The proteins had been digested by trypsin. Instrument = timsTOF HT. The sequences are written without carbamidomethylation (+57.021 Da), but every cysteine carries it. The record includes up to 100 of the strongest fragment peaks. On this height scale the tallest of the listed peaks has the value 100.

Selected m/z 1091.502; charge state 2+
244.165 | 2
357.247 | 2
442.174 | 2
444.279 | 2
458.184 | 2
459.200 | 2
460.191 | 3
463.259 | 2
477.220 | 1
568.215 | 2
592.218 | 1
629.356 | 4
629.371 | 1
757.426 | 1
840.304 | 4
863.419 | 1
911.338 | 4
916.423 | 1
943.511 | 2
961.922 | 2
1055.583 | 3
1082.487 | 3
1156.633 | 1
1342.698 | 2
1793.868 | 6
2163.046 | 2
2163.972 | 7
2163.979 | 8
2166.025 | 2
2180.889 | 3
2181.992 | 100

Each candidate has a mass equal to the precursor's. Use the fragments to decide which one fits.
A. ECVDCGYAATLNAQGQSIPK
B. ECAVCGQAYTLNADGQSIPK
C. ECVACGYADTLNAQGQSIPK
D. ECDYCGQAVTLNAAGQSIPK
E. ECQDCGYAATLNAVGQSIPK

C, namely ECVACGYADTLNAQGQSIPK. The number of matched b and y ions is 8 for A, 5 for B, 12 for C, 4 for D and 4 for E.

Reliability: secure
Peak annotations:
244.17 → y2
357.25 → y3
444.28 → y4
629.36 → y6
757.43 → y7
1055.58 → y10
1156.63 → y11
1342.70 → y13
1793.87 → y17
460.19 → b4
840.30 → b7
911.34 → b8
442.17 → b4-H2O
1082.49 → precursor-H2O++
2181.99 → precursor